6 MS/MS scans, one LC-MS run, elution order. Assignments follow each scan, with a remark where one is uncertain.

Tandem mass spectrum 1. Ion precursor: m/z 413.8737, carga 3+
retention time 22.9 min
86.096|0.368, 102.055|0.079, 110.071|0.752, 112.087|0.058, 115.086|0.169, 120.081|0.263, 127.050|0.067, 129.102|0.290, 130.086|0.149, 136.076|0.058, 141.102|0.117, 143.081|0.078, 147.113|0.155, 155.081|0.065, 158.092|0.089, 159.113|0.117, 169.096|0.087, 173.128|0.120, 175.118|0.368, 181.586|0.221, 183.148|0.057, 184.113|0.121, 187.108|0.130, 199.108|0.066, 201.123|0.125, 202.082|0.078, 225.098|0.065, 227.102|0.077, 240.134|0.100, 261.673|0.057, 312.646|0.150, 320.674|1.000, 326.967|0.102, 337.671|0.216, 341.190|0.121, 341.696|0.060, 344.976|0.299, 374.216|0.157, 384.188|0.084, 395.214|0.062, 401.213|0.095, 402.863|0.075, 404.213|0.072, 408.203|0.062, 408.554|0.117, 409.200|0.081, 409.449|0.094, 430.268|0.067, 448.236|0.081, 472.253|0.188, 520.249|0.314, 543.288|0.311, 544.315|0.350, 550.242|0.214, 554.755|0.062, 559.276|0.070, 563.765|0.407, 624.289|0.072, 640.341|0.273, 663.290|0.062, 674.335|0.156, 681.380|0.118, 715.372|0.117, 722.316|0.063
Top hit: LSNEN(+0.98)HGIAQR 50%; else LSN(+0.98)ENHGIAQR 45%
The site of the modification is ambiguous.
Source protein: Inter-alpha-trypsin inhibitor heavy chain H2 (ITIH2, P19823)
Measured neutral mass: 1238.599 Da
Matched peaks, taking the likeliest candidate: 175.118 -> y1, 374.216 -> y3, 544.315 -> y5, 681.380 -> y6, 341.190 -> y6^2+, 520.249 -> y9^2+, 563.765 -> y10^2+, 201.123 -> b2, 158.092 -> y1-17, 554.755 -> y10-18^2+, 173.128 -> a2, 408.203 -> precursor-17^3+, 86.096 -> imm L/I, 102.055 -> imm E, 110.071 -> imm H, 112.087 -> imm R-17

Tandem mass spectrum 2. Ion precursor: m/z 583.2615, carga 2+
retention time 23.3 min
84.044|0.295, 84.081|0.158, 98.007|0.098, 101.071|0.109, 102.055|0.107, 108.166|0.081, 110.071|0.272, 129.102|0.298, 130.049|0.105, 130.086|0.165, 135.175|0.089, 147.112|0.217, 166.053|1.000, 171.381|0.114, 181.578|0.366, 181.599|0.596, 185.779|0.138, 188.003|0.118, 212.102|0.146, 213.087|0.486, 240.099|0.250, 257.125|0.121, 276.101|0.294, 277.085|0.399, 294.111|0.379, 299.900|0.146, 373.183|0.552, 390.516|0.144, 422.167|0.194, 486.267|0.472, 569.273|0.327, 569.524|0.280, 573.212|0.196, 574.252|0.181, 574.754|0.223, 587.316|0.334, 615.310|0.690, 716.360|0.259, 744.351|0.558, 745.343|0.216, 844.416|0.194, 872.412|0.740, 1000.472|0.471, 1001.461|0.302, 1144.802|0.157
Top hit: RSELEEQQM(+15.99) 99%
Elemental formula: C45H76N14O20S
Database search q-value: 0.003
Source protein: Cytoplasmic dynein 1 heavy chain 1 (DYNC1H1, Q14204)
Measured neutral mass: 1164.508 Da
Matched peaks: 166.053 -> y1, 294.111 -> y2, 422.167 -> y3, 373.183 -> b3, 486.267 -> b4, 615.310 -> b5, 744.351 -> b6, 872.412 -> b7, 1000.472 -> b8, 276.101 -> y2-18, 277.085 -> y2-17, 587.316 -> a5, 716.360 -> a6, 844.416 -> a7, 574.252 -> precursor-18^2+, 257.125 -> internal QQ, 84.044 -> imm E-18, 101.071 -> imm Q, 102.055 -> imm E, 574.754 -> precursor-18^2+ isotope

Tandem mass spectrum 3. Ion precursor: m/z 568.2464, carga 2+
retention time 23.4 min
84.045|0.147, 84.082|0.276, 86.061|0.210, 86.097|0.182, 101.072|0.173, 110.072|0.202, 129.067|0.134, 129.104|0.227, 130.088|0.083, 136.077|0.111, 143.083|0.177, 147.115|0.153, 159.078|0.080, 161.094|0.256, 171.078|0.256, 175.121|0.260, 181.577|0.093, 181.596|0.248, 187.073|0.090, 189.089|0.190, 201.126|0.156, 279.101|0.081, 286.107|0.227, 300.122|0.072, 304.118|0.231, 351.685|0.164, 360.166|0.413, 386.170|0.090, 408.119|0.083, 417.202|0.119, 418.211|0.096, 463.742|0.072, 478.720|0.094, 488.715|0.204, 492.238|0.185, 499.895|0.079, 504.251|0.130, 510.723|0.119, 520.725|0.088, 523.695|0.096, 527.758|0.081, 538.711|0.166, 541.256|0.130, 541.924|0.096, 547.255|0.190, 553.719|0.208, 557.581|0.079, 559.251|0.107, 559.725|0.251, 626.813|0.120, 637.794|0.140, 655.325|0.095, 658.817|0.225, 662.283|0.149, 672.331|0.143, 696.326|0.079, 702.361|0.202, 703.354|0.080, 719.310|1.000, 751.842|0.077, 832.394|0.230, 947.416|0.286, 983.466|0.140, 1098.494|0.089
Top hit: TSDLGDENER 99%
Elemental formula: C43H70N14O22
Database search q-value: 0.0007
Source protein: Serine hydrolase RBBP9 (RBBP9, O75884)
Measured neutral mass: 1134.478 Da
Matched peaks: 175.121 -> y1, 418.211 -> y3, 547.255 -> y4, 662.283 -> y5, 719.310 -> y6, 832.394 -> y7, 947.416 -> y8, 189.089 -> b2, 304.118 -> b3, 417.202 -> b4, 171.078 -> b2-18, 286.107 -> b3-18, 161.094 -> a2, 559.251 -> precursor-18^2+, 84.045 -> imm E-18, 86.097 -> imm L/I

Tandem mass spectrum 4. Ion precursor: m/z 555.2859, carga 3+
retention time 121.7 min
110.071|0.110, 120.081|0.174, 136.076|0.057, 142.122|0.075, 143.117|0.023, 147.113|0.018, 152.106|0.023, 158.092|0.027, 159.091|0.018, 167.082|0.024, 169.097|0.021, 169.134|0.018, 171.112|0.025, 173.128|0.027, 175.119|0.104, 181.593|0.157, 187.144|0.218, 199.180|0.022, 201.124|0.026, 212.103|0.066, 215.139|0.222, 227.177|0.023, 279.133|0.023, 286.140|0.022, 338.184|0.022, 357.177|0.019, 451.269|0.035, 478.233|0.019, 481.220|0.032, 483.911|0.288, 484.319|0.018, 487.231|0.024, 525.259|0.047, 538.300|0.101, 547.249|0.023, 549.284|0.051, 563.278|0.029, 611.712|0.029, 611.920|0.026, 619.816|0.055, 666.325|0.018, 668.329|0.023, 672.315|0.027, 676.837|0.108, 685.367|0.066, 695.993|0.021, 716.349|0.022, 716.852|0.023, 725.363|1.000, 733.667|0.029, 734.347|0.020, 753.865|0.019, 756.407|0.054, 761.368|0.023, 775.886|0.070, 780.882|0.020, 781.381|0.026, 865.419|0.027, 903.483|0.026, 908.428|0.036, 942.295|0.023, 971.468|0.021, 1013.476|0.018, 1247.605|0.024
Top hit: ITPNLAEFAFSLYR and a sodium ion in place of a proton (+21.982 Da), position not fixed by the fragments 90%
Source protein: Alpha-1-antitrypsin (SERPINA1, P01009)
Measured neutral mass: 1662.836 Da
Matched peaks: 175.119 -> y1, 338.184 -> y2, 451.269 -> y3, 538.300 -> y4, 685.367 -> y5, 756.407 -> y6, 903.483 -> y7, 563.278 -> y9^2+, 619.816 -> y10^2+, 676.837 -> y11^2+, 725.363 -> y12^2+, 483.911 -> y12^3+, 775.886 -> y13^2+, 215.139 -> b2, 158.092 -> y1-17, 716.349 -> y12-18^2+, 716.852 -> y12-17^2+, 187.144 -> a2, 549.284 -> precursor-18^3+, 173.128 -> internal SL-28, 201.124 -> internal SL, 212.103 -> internal PN, 547.249 -> internal PNLAE(+21.98), 120.081 -> imm F, 136.076 -> imm Y

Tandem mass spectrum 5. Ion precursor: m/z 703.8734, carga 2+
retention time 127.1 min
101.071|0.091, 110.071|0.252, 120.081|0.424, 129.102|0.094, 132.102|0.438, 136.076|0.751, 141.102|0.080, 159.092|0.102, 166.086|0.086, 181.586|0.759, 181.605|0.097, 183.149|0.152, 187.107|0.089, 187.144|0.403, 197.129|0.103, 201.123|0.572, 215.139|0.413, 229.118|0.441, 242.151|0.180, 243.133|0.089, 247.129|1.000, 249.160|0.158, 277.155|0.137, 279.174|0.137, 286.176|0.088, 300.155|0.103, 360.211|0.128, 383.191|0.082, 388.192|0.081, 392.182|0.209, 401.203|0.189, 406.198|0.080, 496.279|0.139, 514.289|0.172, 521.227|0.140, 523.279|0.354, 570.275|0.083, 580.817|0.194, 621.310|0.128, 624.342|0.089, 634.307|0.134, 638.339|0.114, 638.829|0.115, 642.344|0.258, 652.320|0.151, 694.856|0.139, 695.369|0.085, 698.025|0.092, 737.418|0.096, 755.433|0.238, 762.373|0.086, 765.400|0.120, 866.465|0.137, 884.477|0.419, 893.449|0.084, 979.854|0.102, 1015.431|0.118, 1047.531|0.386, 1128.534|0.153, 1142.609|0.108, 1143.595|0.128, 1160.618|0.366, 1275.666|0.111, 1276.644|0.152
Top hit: TLADLQLEYLDL 99%
Elemental formula: C64H103N13O22
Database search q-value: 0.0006
Source protein: Aldo-keto reductase family 1 member A1 (AKR1A1, P14550)
Measured neutral mass: 1405.732 Da
Matched peaks: 132.102 -> y1, 247.129 -> y2, 360.211 -> y3, 523.279 -> y4, 652.320 -> y5, 765.400 -> y6, 893.449 -> y7, 215.139 -> b2, 286.176 -> b3, 401.203 -> b4, 514.289 -> b5, 642.344 -> b6, 755.433 -> b7, 884.477 -> b8, 1047.531 -> b9, 1160.618 -> b10, 1275.666 -> b11, 229.118 -> y2-18, 634.307 -> y5-18, 197.129 -> b2-18, 383.191 -> b4-18, 496.279 -> b5-18, 624.342 -> b6-18, 737.418 -> b7-18, 866.465 -> b8-18, 1142.609 -> b10-18, 1143.595 -> b10-17, 187.144 -> a2, 694.856 -> precursor-18^2+, 695.369 -> precursor-17^2+, 242.151 -> internal LQ, 243.133 -> internal LE, 249.160 -> internal YL-28, 277.155 -> internal YL, 300.155 -> internal LAD, 392.182 -> internal YLD, 406.198 -> internal LEY, 521.227 -> internal EYLD, 101.071 -> imm Q, 136.076 -> imm Y

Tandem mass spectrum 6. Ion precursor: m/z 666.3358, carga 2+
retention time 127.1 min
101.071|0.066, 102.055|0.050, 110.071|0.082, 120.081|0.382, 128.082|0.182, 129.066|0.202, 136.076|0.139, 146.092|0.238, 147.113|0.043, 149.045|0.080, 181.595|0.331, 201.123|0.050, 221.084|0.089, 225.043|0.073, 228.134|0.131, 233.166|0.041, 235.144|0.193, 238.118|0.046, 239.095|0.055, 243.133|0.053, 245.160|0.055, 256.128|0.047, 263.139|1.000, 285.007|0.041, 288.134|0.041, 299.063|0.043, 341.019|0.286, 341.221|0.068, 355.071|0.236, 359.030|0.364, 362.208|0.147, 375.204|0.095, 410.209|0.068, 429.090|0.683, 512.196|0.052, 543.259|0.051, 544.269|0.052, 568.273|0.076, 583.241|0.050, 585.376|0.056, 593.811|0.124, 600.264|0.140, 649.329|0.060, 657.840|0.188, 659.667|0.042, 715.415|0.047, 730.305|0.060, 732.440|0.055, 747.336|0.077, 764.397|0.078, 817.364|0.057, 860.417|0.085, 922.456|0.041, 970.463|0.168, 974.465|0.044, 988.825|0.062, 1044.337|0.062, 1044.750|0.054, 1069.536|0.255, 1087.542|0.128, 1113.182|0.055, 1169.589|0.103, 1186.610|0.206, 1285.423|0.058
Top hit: VYVPTGFSAFPF 45%
Measured neutral mass: 1330.657 Da
Matched peaks: 410.209 -> y3, 568.273 -> y5, 970.463 -> y9, 263.139 -> b2, 362.208 -> b3, 764.397 -> b7, 922.456 -> b9, 1069.536 -> b10, 235.144 -> a2, 238.118 -> internal PTG-18, 256.128 -> internal PTG, 120.081 -> imm F, 136.076 -> imm Y

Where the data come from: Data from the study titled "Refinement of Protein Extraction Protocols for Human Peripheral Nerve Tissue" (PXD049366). The sample originates from Homo sapiens. Sample details: material: sural nerve tissue, fresh frozen; extract: RIPA buffer then 8 M urea, Bullet Blender; dose: 4700 µg tissue. The peptides result from digestion with trypsin. Setup: Orbitrap Eclipse, HCD.